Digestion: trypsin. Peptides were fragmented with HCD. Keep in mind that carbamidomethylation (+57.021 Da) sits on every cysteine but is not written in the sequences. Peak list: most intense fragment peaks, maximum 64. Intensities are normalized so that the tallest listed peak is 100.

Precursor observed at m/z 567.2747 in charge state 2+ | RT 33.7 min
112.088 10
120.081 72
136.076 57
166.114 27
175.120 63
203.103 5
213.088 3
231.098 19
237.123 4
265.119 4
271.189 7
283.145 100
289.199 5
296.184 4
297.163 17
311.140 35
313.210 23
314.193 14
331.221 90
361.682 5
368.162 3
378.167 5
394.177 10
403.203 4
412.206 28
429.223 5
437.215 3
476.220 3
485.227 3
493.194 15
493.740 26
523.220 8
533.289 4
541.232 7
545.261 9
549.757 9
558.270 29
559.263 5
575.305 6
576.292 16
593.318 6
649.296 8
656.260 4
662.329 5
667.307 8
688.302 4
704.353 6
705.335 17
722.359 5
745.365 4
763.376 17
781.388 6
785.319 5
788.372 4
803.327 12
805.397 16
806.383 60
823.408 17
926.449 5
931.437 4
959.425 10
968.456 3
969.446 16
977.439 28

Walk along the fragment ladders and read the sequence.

In neutral form, the 2+ precursor at m/z 567.2747 has a mass of 1132.535 Da.

y ladder (C-terminus first), start = water + proton (19.018):
y1 175.120: +156.102 = R
y2 331.221: +156.101 = R
y4 593.318: +262.097 = a mass that would fit D + F, or M + M
y5 722.359: +129.041 = E
y6 823.408: +101.049 = T
The whole peptide (MH+) lies 310.13 above the last y ion, matching a mass that would fit F + Y

b ladder, read from the N-terminal end, beginning with a proton (1.007):
b2 311.140: +310.133 = a mass that would fit F + Y
b4 541.232: +230.092 = a mass that would fit E + T, or M + V
b5 688.302: +147.070 = F
b6 803.327: +115.025 = D
b7 959.425: +156.098 = R
Delta mass, final b ion to full peptide (MH+ minus water): 156.11 = R

The steps fix (310.133 Da)TEFDRR, where a mass stands for residues that they leave open.

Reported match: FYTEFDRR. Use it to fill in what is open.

The gap of 310.133 is FY, calculated 310.132.
The peptide's calculated mass is 1132.530 Da.

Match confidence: very high, 99%
Marked peaks: 175.12: y1, 331.22: y2, 593.32: y4, 297.16: y4²⁺, 722.36: y5, 361.68: y5²⁺, 823.41: y6, 412.21: y6²⁺, 493.74: y7²⁺, 311.14: b2, 541.23: b4, 688.30: b5, 803.33: b6, 959.43: b7, 313.21: y2-H2O, 314.19: y2-NH3, 429.22: y3-NH3, 575.31: y4-H2O, 576.29: y4-NH3, 704.35: y5-H2O, 705.34: y5-NH3, 805.40: y6-H2O, 806.38: y6-NH3, 403.20: y6-H2O²⁺, 968.46: y7-H2O, 969.45: y7-NH3, 485.23: y7-NH3²⁺, 394.18: b3-H2O, 523.22: b4-H2O, 785.32: b6-H2O, 283.15: a2, 931.44: a7, 558.27: prec-H2O²⁺, 203.10: internal TE-CO, 213.09: internal TE-H2O, 231.10: internal TE, 237.12: internal YT-CO, 265.12: internal YT, 378.17: internal TEF, 493.19: internal TEFD, 112.09: imm. R-NH3, 120.08: imm. F, 136.08: imm. Y